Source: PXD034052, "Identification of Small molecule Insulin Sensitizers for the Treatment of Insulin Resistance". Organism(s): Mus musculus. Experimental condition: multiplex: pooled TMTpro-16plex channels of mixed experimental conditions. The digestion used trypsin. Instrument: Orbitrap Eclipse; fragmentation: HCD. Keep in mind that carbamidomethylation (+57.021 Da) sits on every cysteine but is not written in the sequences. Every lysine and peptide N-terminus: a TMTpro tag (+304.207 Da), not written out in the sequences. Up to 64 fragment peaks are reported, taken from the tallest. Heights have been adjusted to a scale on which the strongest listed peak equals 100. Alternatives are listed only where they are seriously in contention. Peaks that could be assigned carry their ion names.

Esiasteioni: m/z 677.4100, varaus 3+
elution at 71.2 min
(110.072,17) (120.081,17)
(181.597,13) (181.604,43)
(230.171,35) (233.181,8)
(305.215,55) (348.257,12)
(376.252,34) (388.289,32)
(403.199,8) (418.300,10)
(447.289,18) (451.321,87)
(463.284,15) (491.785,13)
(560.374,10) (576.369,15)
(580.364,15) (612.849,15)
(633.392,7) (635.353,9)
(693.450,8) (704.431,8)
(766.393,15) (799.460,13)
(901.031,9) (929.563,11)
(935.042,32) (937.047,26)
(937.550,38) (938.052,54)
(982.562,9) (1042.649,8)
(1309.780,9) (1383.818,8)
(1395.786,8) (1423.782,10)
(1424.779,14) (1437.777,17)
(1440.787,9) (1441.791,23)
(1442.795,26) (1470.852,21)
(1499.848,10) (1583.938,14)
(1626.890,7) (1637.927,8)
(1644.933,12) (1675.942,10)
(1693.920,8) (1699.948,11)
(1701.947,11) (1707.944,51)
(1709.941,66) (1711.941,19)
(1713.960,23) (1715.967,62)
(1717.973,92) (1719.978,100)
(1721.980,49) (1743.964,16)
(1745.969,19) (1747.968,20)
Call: unassigned
Observed mass: 2029.208 Da